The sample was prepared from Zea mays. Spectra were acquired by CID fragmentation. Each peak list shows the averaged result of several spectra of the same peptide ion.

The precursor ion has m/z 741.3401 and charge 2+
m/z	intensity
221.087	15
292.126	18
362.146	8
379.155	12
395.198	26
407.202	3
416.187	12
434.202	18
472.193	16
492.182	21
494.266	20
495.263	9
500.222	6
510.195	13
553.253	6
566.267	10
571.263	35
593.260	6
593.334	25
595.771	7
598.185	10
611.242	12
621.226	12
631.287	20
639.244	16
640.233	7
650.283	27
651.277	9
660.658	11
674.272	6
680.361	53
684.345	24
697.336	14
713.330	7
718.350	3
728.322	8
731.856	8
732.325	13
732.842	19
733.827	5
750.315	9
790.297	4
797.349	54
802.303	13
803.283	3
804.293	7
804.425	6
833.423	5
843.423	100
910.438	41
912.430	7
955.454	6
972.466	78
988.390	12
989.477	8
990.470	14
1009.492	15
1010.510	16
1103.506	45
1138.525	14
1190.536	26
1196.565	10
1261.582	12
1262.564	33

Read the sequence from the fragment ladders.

The neutral mass is 1480.666 Da for the 2+ precursor at m/z 741.3401.

y ions in order from the C-terminus, measured from water plus a proton (19.018):
y 395.198: +376.180 = a gap of unknown composition
y 494.266: +99.068 = V
y 593.334: +99.068 = V
y 680.361: +87.027 = S
y 843.423: +163.062 = Y
y 972.466: +129.043 = E
y 1103.506: +131.040 = M
y 1190.536: +87.030 = S
y 1261.582: +71.046 = A
Mass difference, last y ion to MH+: 220.09 = a gap that could be G + Y

b fragments, read from the N-terminus, starting with one proton (1.007):
b2 221.087: +220.080 = a gap that could be G + Y
b3 292.126: +71.039 = A
b4 379.155: +87.029 = S
b5 510.195: +131.040 = M
b6 639.244: +129.049 = E
b7 802.303: +163.059 = Y
b 988.390: +186.087 = a gap that could be W, or S + V

These singly charged ions give only part of the sequence: (220.080 Da)ASMEYSVV(376.180 Da).

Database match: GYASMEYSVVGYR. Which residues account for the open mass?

GY accounts for the 220.080 gap (calc. 220.085).
GYR accounts for the 376.180 gap (calc. 376.186).
Its calculated mass is 1480.666 Da, and the precursor gives 1480.666.

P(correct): 0.99
Peak annotations:
m/z 221.087: b2
m/z 292.126: b3
m/z 379.155: b4
m/z 395.198: y3
m/z 492.182: b5-18
m/z 494.266: y4
m/z 495.263: y4 iso1
m/z 510.195: b5
m/z 593.334: y5
m/z 595.771: y10^2
m/z 611.242: a6
m/z 621.226: b6-18
m/z 631.287: y11^2
m/z 639.244: b6
m/z 680.361: y6
m/z 732.325: prec-18^2
m/z 802.303: b7
m/z 843.423: y7
m/z 972.466: y8
m/z 988.390: b9
m/z 1103.506: y9
m/z 1190.536: y10
m/z 1261.582: y11